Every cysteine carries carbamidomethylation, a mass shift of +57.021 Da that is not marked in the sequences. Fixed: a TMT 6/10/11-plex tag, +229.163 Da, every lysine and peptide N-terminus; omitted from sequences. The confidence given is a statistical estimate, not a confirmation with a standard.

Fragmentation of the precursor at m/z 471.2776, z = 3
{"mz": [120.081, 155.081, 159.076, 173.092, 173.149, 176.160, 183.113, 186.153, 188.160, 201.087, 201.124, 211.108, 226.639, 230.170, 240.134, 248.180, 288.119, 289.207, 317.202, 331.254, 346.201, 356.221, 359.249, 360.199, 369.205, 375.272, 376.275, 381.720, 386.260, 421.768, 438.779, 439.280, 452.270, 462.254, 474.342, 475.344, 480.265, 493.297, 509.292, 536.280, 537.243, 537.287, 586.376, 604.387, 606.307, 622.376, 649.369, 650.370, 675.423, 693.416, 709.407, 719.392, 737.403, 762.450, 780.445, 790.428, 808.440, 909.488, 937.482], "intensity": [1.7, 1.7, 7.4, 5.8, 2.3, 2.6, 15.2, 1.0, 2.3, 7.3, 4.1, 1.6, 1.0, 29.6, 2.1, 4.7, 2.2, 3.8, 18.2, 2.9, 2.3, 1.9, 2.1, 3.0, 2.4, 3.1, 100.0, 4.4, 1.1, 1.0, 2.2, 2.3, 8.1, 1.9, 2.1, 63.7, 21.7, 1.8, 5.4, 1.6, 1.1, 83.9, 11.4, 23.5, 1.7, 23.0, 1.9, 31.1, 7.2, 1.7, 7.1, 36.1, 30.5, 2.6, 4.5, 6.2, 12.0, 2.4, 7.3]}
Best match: SYGLSAEVK
Match probability: 0.99
Modified residues: only the fixed ones
Calculated monoisotopic mass: 1410.8124 Da
Intensity explained: 91%
Bond coverage: 8 of 8
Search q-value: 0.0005
Neutral mass: 1410.811 Da
Termini: one end was not made by the enzyme
Annotated peaks:
y1: 376.275
y2: 475.344
y3: 604.387
y4: 675.423
y5: 762.450
b1: 317.202
b2: 480.265
b3: 537.287
b4: 650.370
b5: 737.403
b6: 808.440
b7: 937.482
y1-NH3: 359.249
y3-H2O: 586.376
b2-H2O: 462.254
b5-H2O: 719.392
b6-H2O: 790.428
a1: 289.207
a2: 452.270
a3: 509.292
a4: 622.376
a5: 709.407
a6: 780.445
a7: 909.488
internal SA: 159.076
internal AE-CO: 173.092
internal LS-H2O: 183.113
internal AE: 201.087
internal LS: 201.124
internal SAE: 288.119
cleaved tag: 230.170

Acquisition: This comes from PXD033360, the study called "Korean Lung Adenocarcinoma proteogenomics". Sample organism: Homo sapiens. The sample: material: lung tissue; clinical group: never-smoker lung adenocarcinoma without EGFR or ALK alteration; extract: tryptic peptides, high-pH reversed-phase fraction, global proteome; fraction: 21. For digestion, trypsin was used. Instrument and fragmentation method: Q Exactive, HCD.